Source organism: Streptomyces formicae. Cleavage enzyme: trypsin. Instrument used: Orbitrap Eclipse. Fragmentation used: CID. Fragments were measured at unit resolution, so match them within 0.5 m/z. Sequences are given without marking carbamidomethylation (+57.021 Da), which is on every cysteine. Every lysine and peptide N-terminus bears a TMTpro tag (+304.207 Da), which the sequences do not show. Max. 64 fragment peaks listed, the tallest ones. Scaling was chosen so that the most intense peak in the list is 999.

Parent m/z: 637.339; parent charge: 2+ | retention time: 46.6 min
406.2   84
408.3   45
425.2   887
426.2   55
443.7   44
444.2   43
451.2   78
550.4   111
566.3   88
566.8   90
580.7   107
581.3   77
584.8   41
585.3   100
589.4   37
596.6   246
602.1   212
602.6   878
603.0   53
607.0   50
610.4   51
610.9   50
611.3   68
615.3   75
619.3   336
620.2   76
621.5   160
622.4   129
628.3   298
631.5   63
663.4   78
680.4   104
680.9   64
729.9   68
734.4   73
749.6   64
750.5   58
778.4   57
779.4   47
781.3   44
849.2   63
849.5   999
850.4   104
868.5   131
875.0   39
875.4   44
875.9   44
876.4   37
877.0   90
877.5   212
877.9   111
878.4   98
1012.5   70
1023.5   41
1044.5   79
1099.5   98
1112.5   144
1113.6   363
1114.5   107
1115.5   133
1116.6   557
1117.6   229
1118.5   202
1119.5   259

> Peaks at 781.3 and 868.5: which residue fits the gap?
Between the peaks lies a gap of 87.2, matching serine (S), for which the residue mass is 87.0.

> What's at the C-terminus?
R, that is, arginine.

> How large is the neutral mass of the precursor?
Applying (m/z − 1.00728) × 2 yields 1272.663 Da.

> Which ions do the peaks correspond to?
849.5 -> b6 | 425.2 -> y3 | 628.3 -> parent-H2O^2 | 868.5 -> y8 | 550.4 -> b3 | 850.4 -> b6 isotope | 1099.5 -> b8 | 406.2 -> b1 | 663.4 -> b4 | 734.4 -> b5 | 1012.5 -> b7 | 611.3 -> y5 | 426.2 -> y3 isotope | 408.3 -> y3-NH3 | 781.3 -> y7

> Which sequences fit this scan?
TSGIADYSR, secure

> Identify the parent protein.
D-alanyl-D-alanine carboxypeptidase (KY5_2767c, A0A291Q8H2), residues 142 to 150.

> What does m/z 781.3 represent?
Assignment for m/z 781.3: y7, i.e. the last 7 residues (GIADYSR), charge 1+.

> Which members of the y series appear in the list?
y3, y5, y7 and y8.